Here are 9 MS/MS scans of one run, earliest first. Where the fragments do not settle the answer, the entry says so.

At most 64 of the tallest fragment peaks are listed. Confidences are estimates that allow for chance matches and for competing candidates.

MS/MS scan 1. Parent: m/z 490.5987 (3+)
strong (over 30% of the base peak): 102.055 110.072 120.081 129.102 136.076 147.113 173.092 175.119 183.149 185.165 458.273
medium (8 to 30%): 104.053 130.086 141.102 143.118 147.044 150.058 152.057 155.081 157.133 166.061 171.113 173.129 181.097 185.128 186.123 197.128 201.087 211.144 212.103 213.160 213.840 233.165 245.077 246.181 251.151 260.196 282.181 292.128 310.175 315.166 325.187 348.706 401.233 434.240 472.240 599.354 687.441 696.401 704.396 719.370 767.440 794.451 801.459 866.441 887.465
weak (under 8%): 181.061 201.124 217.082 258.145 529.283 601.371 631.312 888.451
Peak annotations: imm(E) at 102.06, a2 at 173.09, y1 at 175.12, b2 at 201.09, y4 at 458.27, y10²⁺ at 529.28, y8 at 887.47
Shortlist:
  AEPLAVGKEDPVSR isolated at M+2 (toss-up, 60%)
  none of these (toss-up, 40%)

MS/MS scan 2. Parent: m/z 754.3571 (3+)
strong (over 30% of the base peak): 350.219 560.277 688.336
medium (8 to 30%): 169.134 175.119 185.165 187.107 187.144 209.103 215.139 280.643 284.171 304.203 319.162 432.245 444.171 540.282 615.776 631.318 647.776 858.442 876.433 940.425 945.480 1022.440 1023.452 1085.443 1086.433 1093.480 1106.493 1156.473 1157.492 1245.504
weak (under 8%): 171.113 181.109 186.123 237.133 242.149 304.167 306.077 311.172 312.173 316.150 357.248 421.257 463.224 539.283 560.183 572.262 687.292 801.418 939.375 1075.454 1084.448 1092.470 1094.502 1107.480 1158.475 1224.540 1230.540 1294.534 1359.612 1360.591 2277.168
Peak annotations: int. GI at 171.11, y1 at 175.12, a2 at 187.14, b2 at 215.14, int. IGA at 242.15, y6²⁺ at 280.64, int. C[Carboxymethyl]SG at 306.08, int. PGSSD at 444.17, y5 at 463.22, y6 at 560.28, y7 at 631.32, y8 at 688.34, y9 at 801.42, y10 at 858.44, b10-H2O at 940.43, y11 at 945.48, y22²⁺ at 1023.45, y12 at 1106.49, y15 at 1359.61
Shortlist:
  LTPGSSDKN[Deamidated]GPVC[Carboxymethyl]SGIGAPGSSGR isolated at M+1 (very likely, 90%)
Monoisotopic mass: 2259.0437 Da
Share of listed intensity explained: 47%
Protein: G protein-regulated inducer of neurite outgrowth 1 (GPRIN1, F7CTE5)

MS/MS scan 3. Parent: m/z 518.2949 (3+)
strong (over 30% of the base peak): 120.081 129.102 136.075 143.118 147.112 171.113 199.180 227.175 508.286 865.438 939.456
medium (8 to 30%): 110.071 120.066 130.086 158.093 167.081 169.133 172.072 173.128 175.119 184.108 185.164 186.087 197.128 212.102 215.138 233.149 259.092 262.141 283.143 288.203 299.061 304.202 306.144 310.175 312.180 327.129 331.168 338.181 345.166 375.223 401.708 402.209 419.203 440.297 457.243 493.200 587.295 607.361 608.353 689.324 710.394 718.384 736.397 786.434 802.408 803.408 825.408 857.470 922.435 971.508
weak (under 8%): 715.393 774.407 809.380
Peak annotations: y1-H2O at 129.10, y1-NH3 at 130.09, y1 at 147.11, a2 at 199.18, b2 at 227.18, y2 at 262.14, y3 at 375.22, y6 at 715.39, y7 at 786.43, y8 at 857.47, y9 at 971.51
Shortlist:
  LLIGNANAAKPDLDK (near certain, 99%)
Monoisotopic mass: 1551.8621 Da
Share of listed intensity explained: 23%
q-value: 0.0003
Protein: Mitochondrial import receptor subunit TOM70 (TOMM70A, U3AT82)
Cleavage: one end was not made by the enzyme

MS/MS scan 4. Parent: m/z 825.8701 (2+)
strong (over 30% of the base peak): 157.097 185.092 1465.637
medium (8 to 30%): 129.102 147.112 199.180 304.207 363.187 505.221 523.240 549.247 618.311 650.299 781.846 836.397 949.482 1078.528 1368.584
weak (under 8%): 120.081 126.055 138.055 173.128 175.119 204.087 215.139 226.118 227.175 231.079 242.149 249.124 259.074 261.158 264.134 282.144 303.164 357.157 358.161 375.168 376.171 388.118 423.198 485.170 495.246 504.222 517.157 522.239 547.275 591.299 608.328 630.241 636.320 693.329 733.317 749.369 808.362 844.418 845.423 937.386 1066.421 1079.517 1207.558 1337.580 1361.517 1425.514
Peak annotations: y1-H2O at 129.10, y1 at 147.11, a2 at 157.10, b2 at 185.09, int. PC[Carboxymethyl]-CO at 231.08, int. PC[Carboxymethyl] at 259.07, b3-H2O at 264.13, b3 at 282.14, y3 at 363.19, int. PC[Carboxymethyl]E at 388.12, int. PPC[Carboxymethyl]E at 485.17, int. PC[Carboxymethyl]EE at 517.16, y5 at 549.25, int. PC[Carboxymethyl]EEL at 630.24, y6 at 650.30, y13²⁺ at 733.32, y7 at 749.37, y14²⁺ at 781.85, y8 at 836.40, y9 at 949.48, y10 at 1078.53, y11 at 1207.56, y12 at 1368.58, y13 at 1465.64
Shortlist:
  SPPC[Carboxymethyl]EELSVTGESEK isolated at M+1 (near certain, 99%)
Monoisotopic mass: 1648.7138 Da
Share of listed intensity explained: 62%
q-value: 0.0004
Protein: Microtubule associated protein 1A (MAP1A, F7HYN0)

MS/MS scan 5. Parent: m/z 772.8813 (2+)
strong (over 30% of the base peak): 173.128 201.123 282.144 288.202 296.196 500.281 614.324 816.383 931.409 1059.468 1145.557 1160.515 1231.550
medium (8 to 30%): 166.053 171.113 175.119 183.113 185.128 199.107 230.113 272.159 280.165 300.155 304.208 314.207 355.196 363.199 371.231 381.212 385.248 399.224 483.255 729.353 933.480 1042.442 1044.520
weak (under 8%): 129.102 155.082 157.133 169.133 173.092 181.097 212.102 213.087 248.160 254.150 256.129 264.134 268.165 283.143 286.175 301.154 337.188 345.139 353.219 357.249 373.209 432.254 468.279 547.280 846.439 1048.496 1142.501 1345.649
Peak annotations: int. AT-H2O at 155.08, int. LA-CO at 157.13, int. AT at 173.09, a2 at 173.13, y1 at 175.12, b2-H2O at 183.11, int. LA at 185.13, b2 at 201.12, int. NP at 212.10, int. PD at 213.09, int. TQ at 230.11, int. SLA-H2O at 254.15, int. LAT-H2O at 268.17, int. SLA at 272.16, int. LAT at 286.18, y2 at 288.20, b3-H2O at 296.20, b3 at 314.21, int. TQD at 345.14, int. SLAT at 373.21, b5-H2O at 468.28, y4-NH3 at 483.26, y4 at 500.28, y5 at 614.32, y6 at 729.35, y7 at 816.38, y8 at 931.41, y9-NH3 at 1042.44, y9 at 1059.47, y10-H2O at 1142.50, y10 at 1160.52, y11 at 1231.55
Shortlist:
  LSLATQDSDNPDLR (near certain, 99%)
Monoisotopic mass: 1543.7478 Da
Share of listed intensity explained: 66%
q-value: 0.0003
Cleavage: one end was not made by the enzyme

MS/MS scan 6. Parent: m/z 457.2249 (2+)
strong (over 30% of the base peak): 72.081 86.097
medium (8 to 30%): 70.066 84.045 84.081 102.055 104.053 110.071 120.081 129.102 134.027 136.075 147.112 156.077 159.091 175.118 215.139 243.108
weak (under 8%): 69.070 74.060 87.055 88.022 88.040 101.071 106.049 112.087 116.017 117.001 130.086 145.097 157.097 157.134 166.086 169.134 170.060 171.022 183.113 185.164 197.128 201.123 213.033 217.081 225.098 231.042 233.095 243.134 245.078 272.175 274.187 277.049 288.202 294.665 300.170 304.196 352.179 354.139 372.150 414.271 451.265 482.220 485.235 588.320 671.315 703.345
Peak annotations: imm(E-H2O) at 84.05, imm(L/I) at 86.10, imm(E) at 102.06, imm(H) at 110.07, y1 at 156.08, imm(W) at 159.09, a2 at 215.14, y2-H2O at 225.10, y2 at 243.11, b2 at 243.13, y3-H2O at 354.14, y3 at 372.15, y4 at 485.24, y5 at 671.32
Shortlist:
  IEWLESH (likely, 75%)
  none of these (long shot, 25%)

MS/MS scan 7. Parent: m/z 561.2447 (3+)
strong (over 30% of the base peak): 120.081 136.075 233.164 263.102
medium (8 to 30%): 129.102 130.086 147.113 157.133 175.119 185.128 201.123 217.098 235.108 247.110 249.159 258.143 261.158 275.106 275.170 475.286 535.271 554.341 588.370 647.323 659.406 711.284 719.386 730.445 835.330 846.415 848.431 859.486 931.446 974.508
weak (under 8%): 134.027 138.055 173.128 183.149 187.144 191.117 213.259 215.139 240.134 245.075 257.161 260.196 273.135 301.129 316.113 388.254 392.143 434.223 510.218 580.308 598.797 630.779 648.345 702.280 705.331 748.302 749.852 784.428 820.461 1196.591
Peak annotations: imm(F) at 120.08, y1-H2O at 129.10, y1-NH3 at 130.09, y1 at 147.11, a2 at 233.16, y2-H2O at 258.14, b2 at 261.16, y4 at 434.22, y5 at 535.27, y12²⁺ at 630.78, y6 at 648.35, y13-H2O²⁺ at 702.28, y13²⁺ at 711.28, y7 at 719.39, y8 at 848.43
Shortlist:
  LFC[Carboxymethyl]GC[Carboxymethyl]GHEALTGTEK (near certain, 99%)
Monoisotopic mass: 1680.7124 Da
Share of listed intensity explained: 35%
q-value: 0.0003
Cleavage: one end was not made by the enzyme

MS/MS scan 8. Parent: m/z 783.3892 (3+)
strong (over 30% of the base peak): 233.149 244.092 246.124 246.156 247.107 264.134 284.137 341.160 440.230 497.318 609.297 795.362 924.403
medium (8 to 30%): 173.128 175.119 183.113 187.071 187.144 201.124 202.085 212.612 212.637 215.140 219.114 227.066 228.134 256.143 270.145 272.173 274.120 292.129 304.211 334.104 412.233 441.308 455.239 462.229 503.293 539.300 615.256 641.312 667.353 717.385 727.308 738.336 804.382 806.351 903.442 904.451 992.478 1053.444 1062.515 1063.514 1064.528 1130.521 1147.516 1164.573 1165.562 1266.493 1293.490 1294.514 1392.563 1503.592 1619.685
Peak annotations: y1 at 175.12, b2-NH3 at 227.07, b2 at 244.09, y2 at 272.17, y4 at 497.32, y10 at 1130.52
Shortlist:
  DQIGVSGGVASFVC[Carboxymethyl]QATGDPKPR isolated at M+1 (toss-up, 60%)
  none of these (toss-up, 40%)

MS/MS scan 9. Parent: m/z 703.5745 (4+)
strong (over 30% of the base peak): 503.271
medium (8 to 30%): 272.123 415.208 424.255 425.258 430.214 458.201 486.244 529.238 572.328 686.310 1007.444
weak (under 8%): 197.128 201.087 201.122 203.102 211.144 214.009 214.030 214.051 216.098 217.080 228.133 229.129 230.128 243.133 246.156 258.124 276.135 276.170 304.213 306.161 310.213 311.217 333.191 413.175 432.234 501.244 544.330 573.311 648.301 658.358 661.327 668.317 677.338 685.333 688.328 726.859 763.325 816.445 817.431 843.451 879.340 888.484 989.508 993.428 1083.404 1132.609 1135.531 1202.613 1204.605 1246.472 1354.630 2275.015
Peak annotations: y2 at 333.19, y5 at 648.30, y11-H2O²⁺ at 668.32, y11²⁺ at 677.34, y12²⁺ at 726.86, y6 at 763.33, b7 at 879.34, y8 at 1007.44, b9 at 1083.40, y9 at 1135.53, b10 at 1246.47
Shortlist:
  EYHYGN[Deamidated]NFGYIVAFKPFDGEEWK (toss-up, 40%)
  EYHYGNN[Deamidated]FGYIVAFKPFDGEEWK (toss-up, 40%)
  none of these (long shot, 20%)
Localization is not certain.

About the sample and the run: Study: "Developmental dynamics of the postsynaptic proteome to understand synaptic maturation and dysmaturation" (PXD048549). Species in the dataset: Callithrix jacchus and Mus musculus. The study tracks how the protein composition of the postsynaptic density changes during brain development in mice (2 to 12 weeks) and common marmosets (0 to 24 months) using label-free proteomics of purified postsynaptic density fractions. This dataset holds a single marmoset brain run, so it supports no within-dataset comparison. Sample details: health: normal; time: adult; extract: postsynaptic density fraction. The digesting enzyme was trypsin. MS instrument: Q Exactive HF-X | fragmentation: HCD.